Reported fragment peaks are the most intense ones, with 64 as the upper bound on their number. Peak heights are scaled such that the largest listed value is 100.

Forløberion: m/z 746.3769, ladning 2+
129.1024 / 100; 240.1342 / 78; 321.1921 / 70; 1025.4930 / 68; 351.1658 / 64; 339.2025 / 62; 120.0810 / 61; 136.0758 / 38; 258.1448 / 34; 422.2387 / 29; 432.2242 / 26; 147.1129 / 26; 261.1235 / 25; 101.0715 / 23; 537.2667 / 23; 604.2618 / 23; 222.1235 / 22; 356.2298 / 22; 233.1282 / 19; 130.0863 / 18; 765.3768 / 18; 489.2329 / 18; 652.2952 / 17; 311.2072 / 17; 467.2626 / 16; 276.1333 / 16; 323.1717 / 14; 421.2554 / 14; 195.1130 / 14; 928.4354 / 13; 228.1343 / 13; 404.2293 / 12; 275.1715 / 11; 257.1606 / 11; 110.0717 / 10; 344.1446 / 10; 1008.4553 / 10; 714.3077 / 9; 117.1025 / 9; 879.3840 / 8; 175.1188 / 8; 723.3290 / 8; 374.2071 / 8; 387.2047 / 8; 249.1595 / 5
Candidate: (pyro)-QKVQPYLDDFQK
Confidence: very strong
Theoretical neutral mass: 1490.7405 Da
Precursor error: -0.9 ppm
Matched intensity: 81%
Bonds covered: 10 of 11
From protein: Apolipoprotein A-I (APOA1, A0A9L0RR06)
Protein positions: 118-129
Protein's organism: Equus caballus
Explained peaks: 147.1129 [y1], 275.1715 [y2], 422.2387 [y3], 537.2667 [y4], 652.2952 [y5], 765.3768 [y6], 928.4354 [y7], 1025.4930 [y8], 240.1342 [b2], 339.2025 [b3], 467.2626 [b4], 129.1024 [y1-H2O], 130.0863 [y1-NH3], 257.1606 [y2-H2O], 258.1448 [y2-NH3], 404.2293 [y3-H2O], 222.1235 [b2-H2O], 321.1921 [b3-H2O], 311.2072 [a3], 228.1343 [VQ internal], 233.1282 [PY-CO internal], 261.1235 [PY internal], 276.1333 [FQ internal], 344.1446 [LDD internal], 356.2298 [KVQ internal], 374.2071 [PYL internal], 489.2329 [PYLD internal], 604.2618 [PYLDD internal], 101.0715 [imm Q], 120.0810 [imm F], 136.0758 [imm Y]

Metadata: Species sampled: Equus caballus. Synovial fluid treated with hyaluronidase and filtered; native or ProteoMiner-depleted; trypsin (plus Lys-C for depleted) digestion; nanoLC Q Exactive, 60, 90 or 120 min gradients. For digestion, trypsin was used. MS used: Q Exactive.